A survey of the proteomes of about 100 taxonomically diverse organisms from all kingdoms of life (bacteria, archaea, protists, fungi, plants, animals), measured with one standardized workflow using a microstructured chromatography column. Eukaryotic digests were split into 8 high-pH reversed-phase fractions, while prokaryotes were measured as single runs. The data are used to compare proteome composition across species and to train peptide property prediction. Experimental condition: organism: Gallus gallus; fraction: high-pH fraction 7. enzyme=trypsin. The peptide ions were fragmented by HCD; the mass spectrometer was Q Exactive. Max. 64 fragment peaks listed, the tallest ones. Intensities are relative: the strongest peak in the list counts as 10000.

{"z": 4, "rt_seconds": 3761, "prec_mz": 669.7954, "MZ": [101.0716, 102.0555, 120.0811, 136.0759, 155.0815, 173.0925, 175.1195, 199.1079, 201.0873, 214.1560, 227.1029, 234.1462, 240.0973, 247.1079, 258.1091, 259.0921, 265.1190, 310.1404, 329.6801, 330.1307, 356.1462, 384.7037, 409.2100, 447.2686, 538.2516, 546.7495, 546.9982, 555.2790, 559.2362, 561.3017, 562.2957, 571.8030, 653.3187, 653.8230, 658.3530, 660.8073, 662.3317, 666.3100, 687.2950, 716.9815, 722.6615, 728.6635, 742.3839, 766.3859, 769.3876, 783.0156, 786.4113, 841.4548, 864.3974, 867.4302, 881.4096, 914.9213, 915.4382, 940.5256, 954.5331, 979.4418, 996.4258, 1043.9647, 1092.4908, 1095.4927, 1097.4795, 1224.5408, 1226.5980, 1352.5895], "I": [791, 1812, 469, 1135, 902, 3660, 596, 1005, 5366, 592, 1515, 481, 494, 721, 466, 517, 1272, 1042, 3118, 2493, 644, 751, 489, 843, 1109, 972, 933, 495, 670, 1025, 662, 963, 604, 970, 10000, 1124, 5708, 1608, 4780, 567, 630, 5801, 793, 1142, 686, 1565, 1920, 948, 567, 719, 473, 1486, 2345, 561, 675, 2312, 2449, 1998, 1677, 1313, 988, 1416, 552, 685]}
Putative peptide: AEEYPEETEEREESTTGFDK[+57.0215]SR
ID confidence: medium
Peak annotations:
E immonium 102.0555
F immonium 120.0811
Y immonium 136.0759
a2 173.0925
y1 175.1195
b2 201.0873
b3 330.1307
internal PEE 356.1462
y3 447.2686
y4 562.2957
y18+++ 728.6635
y6 766.3859
y19+++ 783.0156
y14++ 864.3974
y7 867.4302
y15++ 914.9213
y16++ 979.4418
y17++ 1043.9647
y18++ 1092.4908